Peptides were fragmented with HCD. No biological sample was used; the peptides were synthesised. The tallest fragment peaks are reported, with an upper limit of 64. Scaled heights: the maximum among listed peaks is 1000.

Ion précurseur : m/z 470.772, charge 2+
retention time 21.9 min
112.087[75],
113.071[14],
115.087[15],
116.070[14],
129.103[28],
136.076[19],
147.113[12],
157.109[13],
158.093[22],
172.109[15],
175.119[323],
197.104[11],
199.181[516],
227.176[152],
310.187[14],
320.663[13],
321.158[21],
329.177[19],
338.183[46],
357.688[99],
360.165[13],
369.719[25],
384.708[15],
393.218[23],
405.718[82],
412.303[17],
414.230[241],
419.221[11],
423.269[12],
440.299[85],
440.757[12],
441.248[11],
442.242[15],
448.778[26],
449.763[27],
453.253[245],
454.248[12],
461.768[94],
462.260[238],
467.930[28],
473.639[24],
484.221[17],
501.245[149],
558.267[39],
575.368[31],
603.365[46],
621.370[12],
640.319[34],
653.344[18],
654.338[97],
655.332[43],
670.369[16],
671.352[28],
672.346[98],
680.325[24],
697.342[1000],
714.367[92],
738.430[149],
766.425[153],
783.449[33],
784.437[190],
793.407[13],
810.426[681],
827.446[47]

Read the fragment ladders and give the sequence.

For precursor m/z 470.772 and charge 2+: neutral mass 939.529 Da.

Start at 19.018 (water plus a proton) and follow the y series from the C-terminus:
y1 175.119: +156.101 = R
y2 338.183: +163.064 = Y
y3 501.245: +163.062 = Y
y5 714.367: +213.122 = a gap that fits G + R, or N + V (order open)
y6 827.446: +113.079 = L/I
From the last y ion to the intact peptide (MH+): 113.09 = L/I

b series, reading in from the N-terminus, initial value a proton (1.007):
b2 227.176: +226.169 = maybe L/I + L/I
b4 440.299: +213.123 = a gap that fits G + R, or N + V (order open)
b5 603.365: +163.066 = Y
b6 766.425: +163.060 = Y
Whole peptide (MH+, less water) minus the last b ion: 156.10 = R

Putting the steps together: LL[gap 213.123]YYR. This is not a full sequence. I and L are not distinguished.

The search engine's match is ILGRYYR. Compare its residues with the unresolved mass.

GR weighs 213.123, for the gap of 213.123.
The peptide's calculated mass is 939.529 Da.

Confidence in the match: high, 99%
Peak annotations:
m/z 112.087: R-NH3 immonium
m/z 136.076: Y immonium
m/z 157.109: y1-H2O
m/z 158.093: y1-NH3
m/z 175.119: y1
m/z 199.181: a2
m/z 227.176: b2
m/z 320.663: y4-NH3^2
m/z 321.158: y2-NH3
m/z 329.177: y4^2
m/z 338.183: y2
m/z 357.688: y5^2
m/z 405.718: y6-NH3^2
m/z 412.303: a4
m/z 414.230: y6^2
m/z 423.269: b4-NH3
m/z 440.299: b4
m/z 461.768: p-H2O^2
m/z 462.260: p-NH3^2
m/z 484.221: y3-NH3
m/z 501.245: y3
m/z 575.368: a5
m/z 603.365: b5
m/z 640.319: y4-NH3
m/z 697.342: y5-NH3
m/z 714.367: y5
m/z 738.430: a6
m/z 766.425: b6
m/z 810.426: y6-NH3
m/z 827.446: y6